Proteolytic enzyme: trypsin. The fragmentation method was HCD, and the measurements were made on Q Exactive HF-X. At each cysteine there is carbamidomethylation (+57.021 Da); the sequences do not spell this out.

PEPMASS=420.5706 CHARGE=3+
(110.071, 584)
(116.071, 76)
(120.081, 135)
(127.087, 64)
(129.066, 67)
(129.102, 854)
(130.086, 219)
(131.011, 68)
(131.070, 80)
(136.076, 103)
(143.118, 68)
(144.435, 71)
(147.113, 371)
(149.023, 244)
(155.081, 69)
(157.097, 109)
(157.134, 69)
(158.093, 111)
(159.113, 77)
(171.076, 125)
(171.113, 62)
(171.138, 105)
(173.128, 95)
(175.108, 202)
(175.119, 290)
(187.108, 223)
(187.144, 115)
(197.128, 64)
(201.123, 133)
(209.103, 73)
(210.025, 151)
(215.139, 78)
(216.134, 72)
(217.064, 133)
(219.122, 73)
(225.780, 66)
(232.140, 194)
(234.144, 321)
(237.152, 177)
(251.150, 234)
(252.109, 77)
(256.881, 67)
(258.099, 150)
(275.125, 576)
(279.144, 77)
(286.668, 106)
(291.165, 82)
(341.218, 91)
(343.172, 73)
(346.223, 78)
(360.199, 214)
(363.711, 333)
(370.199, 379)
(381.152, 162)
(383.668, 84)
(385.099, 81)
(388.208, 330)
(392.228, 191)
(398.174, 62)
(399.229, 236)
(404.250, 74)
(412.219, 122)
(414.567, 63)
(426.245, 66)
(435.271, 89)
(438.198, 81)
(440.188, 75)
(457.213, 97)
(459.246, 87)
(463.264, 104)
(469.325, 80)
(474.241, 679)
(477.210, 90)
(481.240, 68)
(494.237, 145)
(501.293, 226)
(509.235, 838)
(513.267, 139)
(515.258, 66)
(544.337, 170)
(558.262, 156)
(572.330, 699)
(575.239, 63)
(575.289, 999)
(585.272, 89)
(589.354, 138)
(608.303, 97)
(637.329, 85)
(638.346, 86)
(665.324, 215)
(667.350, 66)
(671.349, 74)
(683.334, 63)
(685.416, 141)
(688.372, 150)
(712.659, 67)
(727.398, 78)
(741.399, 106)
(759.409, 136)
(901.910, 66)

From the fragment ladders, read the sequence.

The precursor has m/z 420.5706 and charge 3+, which gives a neutral mass of 1258.690 Da.

y-ion series, C-terminus onward, starting at 19.018 (water plus a proton):
y1 175.119: +156.101 = R
y2 232.140: +57.021 = G
y3 360.199: +128.059 = Q
y4 474.241: +114.042 = N
y5 575.289: +101.048 = T
y6 688.372: +113.083 = L/I
y7 759.409: +71.037 = A
From the last y ion to the whole peptide (MH+): 500.29 = residues not identified by this step

Series: b; read from: N-terminus; start: a proton (1.007):
b2 275.125: +274.118 = perhaps H + H
b3 388.208: +113.083 = L/I
b4 501.293: +113.085 = L/I
b5 572.330: +71.037 = A
b6 685.416: +113.086 = L/I

The steps fix [gap 274.118]LLALTNQGR, where a mass stands for residues that they leave open. Any L could be I.

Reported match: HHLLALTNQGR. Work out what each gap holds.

- HH: calculated 274.118, observed 274.118
Whole peptide: calculated 1258.689 Da, measured 1258.690.

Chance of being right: 99%
Fragment ions: 575.289 is y5 | 572.330 is b5 | 474.241 is y4 | 110.071 is imm H | 275.125 is b2 | 370.199 is b3-H2O | 388.208 is b3 | 175.119 is y1 | 251.150 is b4++ | 501.293 is b4 | 360.199 is y3 | 232.140 is y2 | 544.337 is a5 | 558.262 is y5-NH3 | 688.372 is y6 | 685.416 is b6 | 759.409 is y7 | 158.093 is y1-NH3 | 741.399 is y7-H2O | 286.668 is b5++ | 457.213 is y4-NH3 | 435.271 is internal HLLA | 279.144 is y5-H2O++ | 671.349 is y6-NH3 | 343.172 is y3-NH3 | 414.567 is parent-H2O+++